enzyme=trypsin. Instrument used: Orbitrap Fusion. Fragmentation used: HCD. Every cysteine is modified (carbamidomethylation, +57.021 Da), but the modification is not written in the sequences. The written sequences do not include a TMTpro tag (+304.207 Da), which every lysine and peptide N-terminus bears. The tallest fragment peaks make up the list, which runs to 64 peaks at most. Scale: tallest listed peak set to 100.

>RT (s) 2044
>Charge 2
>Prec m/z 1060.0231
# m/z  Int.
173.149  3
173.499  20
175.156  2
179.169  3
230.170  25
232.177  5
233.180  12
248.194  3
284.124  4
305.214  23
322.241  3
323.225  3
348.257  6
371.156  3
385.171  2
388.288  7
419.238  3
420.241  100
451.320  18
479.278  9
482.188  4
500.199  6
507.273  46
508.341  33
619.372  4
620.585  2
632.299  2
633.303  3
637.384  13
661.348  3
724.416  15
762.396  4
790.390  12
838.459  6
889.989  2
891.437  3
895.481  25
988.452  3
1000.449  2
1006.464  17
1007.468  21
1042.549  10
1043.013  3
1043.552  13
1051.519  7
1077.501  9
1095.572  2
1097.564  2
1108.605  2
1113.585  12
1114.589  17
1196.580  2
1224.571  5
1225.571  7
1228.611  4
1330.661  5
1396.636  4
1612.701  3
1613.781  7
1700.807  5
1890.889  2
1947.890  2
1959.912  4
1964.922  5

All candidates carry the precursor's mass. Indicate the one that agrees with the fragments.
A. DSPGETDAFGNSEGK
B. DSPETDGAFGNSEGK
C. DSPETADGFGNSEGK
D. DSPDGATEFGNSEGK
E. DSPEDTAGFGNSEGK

Answer: A (DSPGETDAFGNSEGK).

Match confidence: 99%
What each peak is: 284.124 (PGE internal); 305.214 (cleaved tag); 371.156 (SPGE internal); 385.171 (PGET internal); 420.241 (b1); 451.320 (y1); 479.278 (a2); 500.199 (PGETD internal); 507.273 (b2); 508.341 (y2); 619.372 (y3-18); 637.384 (y3); 661.348 (b4); 724.416 (y4); 762.396 (a5); 790.390 (b5); 838.459 (y5); 891.437 (b6); 895.481 (y6); 988.452 (b7-18); 1006.464 (b7); 1007.468 (b7+i); 1042.549 (y7); 1043.552 (y7+i); 1051.519 (precursor-17(2+)); 1077.501 (b8); 1095.572 (y8-18); 1113.585 (y8); 1196.580 (a9); 1224.571 (b9); 1225.571 (b9+i); 1228.611 (y9)